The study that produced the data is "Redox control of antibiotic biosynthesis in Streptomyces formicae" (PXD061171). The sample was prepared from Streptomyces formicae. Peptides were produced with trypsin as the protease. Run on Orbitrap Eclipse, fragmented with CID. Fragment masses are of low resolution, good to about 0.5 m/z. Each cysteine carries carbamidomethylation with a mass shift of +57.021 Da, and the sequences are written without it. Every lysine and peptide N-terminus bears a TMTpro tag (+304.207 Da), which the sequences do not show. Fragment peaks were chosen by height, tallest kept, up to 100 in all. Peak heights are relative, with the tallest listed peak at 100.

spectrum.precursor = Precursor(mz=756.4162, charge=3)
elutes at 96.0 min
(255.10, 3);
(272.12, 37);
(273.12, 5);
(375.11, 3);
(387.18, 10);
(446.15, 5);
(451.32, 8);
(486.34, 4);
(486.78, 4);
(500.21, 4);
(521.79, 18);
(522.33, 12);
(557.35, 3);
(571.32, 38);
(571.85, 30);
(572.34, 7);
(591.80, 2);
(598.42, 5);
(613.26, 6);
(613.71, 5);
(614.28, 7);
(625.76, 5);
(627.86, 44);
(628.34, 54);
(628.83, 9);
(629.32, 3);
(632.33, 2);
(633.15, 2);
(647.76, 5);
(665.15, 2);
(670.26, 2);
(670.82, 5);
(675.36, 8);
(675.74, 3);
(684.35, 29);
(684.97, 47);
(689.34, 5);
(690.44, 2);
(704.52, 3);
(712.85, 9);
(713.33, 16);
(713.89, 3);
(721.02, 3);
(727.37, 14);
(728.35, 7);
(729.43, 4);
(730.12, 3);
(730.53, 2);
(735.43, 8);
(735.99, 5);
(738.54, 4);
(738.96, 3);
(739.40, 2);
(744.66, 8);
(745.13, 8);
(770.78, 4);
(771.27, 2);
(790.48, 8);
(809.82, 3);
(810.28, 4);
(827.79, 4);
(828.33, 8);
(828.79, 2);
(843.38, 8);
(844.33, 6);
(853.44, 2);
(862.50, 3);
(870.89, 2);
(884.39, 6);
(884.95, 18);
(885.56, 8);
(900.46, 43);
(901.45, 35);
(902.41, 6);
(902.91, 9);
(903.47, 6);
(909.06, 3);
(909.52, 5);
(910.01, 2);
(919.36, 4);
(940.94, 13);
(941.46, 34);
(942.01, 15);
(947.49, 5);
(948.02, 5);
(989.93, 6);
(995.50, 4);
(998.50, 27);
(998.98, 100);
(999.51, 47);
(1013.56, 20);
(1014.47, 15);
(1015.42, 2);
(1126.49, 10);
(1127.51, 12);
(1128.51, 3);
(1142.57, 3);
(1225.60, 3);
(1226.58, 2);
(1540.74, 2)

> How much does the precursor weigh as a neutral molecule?
The expression (m/z − 1.00728) × 3 evaluates to 2266.227 Da.

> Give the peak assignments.
255.10 y2-NH3, 272.12 y2, 387.18 y3, 500.21 y4, 521.79 b7++, 571.32 b8++, 598.42 b3, 628.34 b9++, 675.36 b10-H2O++, 684.35 b10++, 712.85 b11++, 727.37 b4, 843.38 y7, 844.33 y7 13C, 884.95 b14++, 900.46 y8, 941.46 b15++, 995.50 y9-H2O, 998.98 b16++, 1013.56 y9, 1014.47 y9 13C, 1126.49 y10, 1225.60 y11, 1226.58 y11 13C, 1540.74 y14

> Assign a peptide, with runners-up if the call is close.
VGHEPFAVLLGDDLIDPR
Match probability: 0.99

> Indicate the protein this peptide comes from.
UTP--glucose-1-phosphate uridylyltransferase (KY5_3383c, A0A291Q9L7), residues 128 to 145.

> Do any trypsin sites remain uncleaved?
No missed cleavages.

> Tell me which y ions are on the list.
y2, y3, y4, y7, y8, y9, y10, y11 and y14.

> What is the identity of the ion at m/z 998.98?
At m/z 998.98 the ion is b16++, which denotes the first 16 residues (VGHEPFAVLLGDDLID), charge 2+.